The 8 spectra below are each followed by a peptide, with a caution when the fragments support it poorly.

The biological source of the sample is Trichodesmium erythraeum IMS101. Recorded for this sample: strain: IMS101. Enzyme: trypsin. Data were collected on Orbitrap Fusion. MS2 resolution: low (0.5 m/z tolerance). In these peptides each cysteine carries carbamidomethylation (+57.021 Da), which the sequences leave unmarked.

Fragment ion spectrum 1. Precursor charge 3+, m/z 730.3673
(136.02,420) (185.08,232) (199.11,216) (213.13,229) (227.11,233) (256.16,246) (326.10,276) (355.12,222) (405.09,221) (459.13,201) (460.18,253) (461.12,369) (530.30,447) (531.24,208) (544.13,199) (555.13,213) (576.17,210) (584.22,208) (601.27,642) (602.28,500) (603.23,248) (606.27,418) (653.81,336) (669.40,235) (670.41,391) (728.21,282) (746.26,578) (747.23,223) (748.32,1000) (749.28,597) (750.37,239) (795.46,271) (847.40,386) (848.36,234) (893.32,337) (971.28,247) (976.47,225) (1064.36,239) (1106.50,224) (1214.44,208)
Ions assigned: 459.13 y4 | 530.30 y5 | 601.27 y6 | 748.32 y7 | 847.40 y8 | 976.47 y9 | 227.11 b2 | 355.12 b4 | 728.21 b7 | 971.28 b9 | 584.22 y6-NH3 | 199.11 a2 | 531.24 y5 iso1 | 749.28 y7 iso1 | 848.36 y8 iso1
Assignment: LLAGEM[+15.9949]PQDIEEVFAANGLR
Confidence: almost certain, 99%
Alternative assignments: n/a
Modified residues: oxidation on M6
Elemental formula: C95H153N25O32S
Precursor mass error: -1.5 ppm
Explained intensity: 42%
Taxon: Trichodesmium erythraeum

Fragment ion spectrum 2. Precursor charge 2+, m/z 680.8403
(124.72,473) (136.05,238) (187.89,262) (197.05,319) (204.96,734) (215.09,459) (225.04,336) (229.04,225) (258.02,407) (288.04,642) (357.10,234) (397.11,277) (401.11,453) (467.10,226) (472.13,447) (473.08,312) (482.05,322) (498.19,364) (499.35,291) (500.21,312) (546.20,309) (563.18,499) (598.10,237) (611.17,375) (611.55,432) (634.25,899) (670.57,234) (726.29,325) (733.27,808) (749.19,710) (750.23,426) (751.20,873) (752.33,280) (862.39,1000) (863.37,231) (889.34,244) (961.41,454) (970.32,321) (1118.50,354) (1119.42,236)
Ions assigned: 397.11 y3 | 498.19 y4 | 726.29 y6 | 889.34 y7 | 1118.50 y10 | 357.10 b4 | 472.13 b5 | 225.04 b2-H2O | 215.09 a2 | 136.05 imm Y | 1119.42 y10 iso1
Assignment: ELGGDYDITHIK
Confidence: almost certain, 99%
Alternative assignments: n/a
Modified residues: none
Elemental formula: C60H93N15O21
Precursor mass error: -0.7 ppm
Explained intensity: 21%
Taxon: Trichodesmium erythraeum

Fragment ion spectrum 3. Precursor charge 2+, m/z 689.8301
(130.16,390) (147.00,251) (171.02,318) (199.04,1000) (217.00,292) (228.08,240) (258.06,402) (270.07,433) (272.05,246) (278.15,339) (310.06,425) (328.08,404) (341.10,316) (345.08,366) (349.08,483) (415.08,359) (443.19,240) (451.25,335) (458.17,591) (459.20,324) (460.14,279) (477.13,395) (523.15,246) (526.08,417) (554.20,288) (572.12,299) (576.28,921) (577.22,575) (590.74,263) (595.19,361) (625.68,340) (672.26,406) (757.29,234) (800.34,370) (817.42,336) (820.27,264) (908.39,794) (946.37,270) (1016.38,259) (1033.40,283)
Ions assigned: 147.00 y1 | 278.15 y2 | 349.08 y3 | 477.13 y4 | 576.28 y5 | 345.08 y6^2 | 817.42 y7 | 946.37 y8 | 1033.40 y9 | 217.00 b2 | 1016.38 y9-NH3 | 199.04 b2-H2O | 328.08 b3-H2O | 415.08 b4-H2O | 672.26 b6-H2O
Assignment: ESESEQIVQAMK
Confidence: almost certain, 99%
Alternative assignments: n/a
Modified residues: none
Elemental formula: C56H95N15O23S
Precursor mass error: +0.8 ppm
Explained intensity: 41%
Taxon: Trichodesmium erythraeum

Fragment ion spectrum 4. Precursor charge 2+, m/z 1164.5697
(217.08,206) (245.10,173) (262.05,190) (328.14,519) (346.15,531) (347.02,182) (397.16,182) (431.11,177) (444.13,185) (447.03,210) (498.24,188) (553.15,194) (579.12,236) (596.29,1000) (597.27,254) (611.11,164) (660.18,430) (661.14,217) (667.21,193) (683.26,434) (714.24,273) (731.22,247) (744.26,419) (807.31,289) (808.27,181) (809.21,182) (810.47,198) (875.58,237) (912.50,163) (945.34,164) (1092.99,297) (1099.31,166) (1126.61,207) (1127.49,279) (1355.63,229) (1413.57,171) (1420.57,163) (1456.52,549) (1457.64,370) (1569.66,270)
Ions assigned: 660.18 y6 | 807.31 y7 | 596.29 y11^2 | 447.03 b4 | 667.21 a6 | 661.14 y6 iso1
Assignment: GEYPFTITNDGVNIFPLGAM[+15.9949]R
Confidence: more likely than not, 75%
Alternative assignments: NGVIAPDEM[+15.9949]TFEYLRGRTDK [less likely, 5%]; something unlisted [less likely, 20%]
Different peptides fit this precursor.

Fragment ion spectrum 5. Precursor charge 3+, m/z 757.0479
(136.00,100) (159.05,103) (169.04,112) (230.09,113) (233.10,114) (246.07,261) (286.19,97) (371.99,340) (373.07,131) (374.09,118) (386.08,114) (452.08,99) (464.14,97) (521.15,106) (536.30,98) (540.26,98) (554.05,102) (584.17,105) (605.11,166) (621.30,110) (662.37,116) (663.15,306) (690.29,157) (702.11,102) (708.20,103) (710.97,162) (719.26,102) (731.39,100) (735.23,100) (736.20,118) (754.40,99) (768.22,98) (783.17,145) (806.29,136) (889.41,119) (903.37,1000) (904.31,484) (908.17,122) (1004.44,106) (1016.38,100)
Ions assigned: 246.07 y2 | 621.30 y5 | 735.23 y6 | 806.29 y7 | 903.37 y8 | 1016.38 y9 | 371.99 b3 | 540.26 b5 | 452.08 b4-NH3 or y8^2 | 136.00 imm Y | 904.31 y8 iso1
Assignment: [-17.0265]-QLM[+15.9949]PAVTIGNTQIPANPYDAR
Confidence: highly likely, 90%
Alternative assignments: n/a
Modified residues: cyclisation to pyroglutamate on the N-terminus and oxidation on M3
Elemental formula: C99H157N27O32S
Precursor mass error: +0.4 ppm
Explained intensity: 45%
Taxon: Trichodesmium erythraeum

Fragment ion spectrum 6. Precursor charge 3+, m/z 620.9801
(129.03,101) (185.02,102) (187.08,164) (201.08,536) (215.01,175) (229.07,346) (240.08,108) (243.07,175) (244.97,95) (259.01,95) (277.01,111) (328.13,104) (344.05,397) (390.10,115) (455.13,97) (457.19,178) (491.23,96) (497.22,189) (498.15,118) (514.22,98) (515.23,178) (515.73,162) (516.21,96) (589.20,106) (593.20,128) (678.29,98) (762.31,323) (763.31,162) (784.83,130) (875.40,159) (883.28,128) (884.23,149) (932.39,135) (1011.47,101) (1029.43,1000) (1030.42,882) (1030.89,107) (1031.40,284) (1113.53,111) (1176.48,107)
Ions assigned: 762.31 y6 | 875.40 y7 | 932.39 y8 | 1029.43 y9 | 515.73 y9^2 | 1176.48 y10 | 589.20 y10^2 | 229.07 b2 | 344.05 b3 | 129.03 y1-H2O | 514.22 y4-H2O | 1011.47 y9-H2O | 784.83 b14-H2O^2 | 201.08 a2 | 763.31 y6 iso1
Assignment: VEDVLEM[+15.9949]PGLTEEQKK
Confidence: highly likely, 90%
Alternative assignments: n/a
Modified residues: oxidation on M7
Elemental formula: C79H133N19O30S
Precursor mass error: -0.1 ppm
Explained intensity: 49%
Taxon: Trichodesmium erythraeum

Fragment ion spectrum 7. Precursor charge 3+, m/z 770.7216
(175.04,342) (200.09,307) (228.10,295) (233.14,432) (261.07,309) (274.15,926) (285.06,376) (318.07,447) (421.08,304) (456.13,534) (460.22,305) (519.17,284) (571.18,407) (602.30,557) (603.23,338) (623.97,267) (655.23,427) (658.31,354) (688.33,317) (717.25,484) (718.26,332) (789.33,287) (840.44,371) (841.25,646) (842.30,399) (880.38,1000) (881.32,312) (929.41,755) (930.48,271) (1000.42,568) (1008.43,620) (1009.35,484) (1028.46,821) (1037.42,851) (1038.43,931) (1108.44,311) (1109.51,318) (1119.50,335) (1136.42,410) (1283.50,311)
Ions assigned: 175.04 y1 | 274.15 y2 | 655.23 y5 | 841.25 y6 | 421.08 y6^2 | 1037.42 y8 | 519.17 y8^2 | 1108.44 y9 | 261.07 b2 | 318.07 b3 | 658.31 b6 | 602.30 b12^2 | 233.14 a2 | 842.30 y6 iso1
Assignment: IFGINITAADGEAPVWHEDVR
Confidence: highly likely, 90%
Alternative assignments: n/a
Modified residues: none
Elemental formula: C104H156N28O32
Precursor mass error: -0.5 ppm
Explained intensity: 36%
Taxon: Trichodesmium erythraeum

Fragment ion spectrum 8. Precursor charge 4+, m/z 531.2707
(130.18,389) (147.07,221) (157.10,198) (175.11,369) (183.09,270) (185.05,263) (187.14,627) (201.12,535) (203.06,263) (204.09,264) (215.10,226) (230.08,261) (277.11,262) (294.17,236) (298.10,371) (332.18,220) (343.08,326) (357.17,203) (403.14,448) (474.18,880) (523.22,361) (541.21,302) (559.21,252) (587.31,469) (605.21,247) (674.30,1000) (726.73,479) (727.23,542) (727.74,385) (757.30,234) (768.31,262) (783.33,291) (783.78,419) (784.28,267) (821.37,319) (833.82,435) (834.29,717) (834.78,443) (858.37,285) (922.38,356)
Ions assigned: 147.07 y1 | 294.17 y2 | 768.31 y6 | 605.21 y9^2 | 727.23 y11^2 | 783.78 y12^2 | 834.29 y13^2 | 343.08 b3 | 277.11 y2-NH3
Assignment: LNDITLDEFHRPETFFK
Confidence: almost certain, 99%
Alternative assignments: n/a
Modified residues: none
Elemental formula: C98H144N24O29
Precursor mass error: +0.3 ppm
Explained intensity: 22%
Taxon: Trichodesmium erythraeum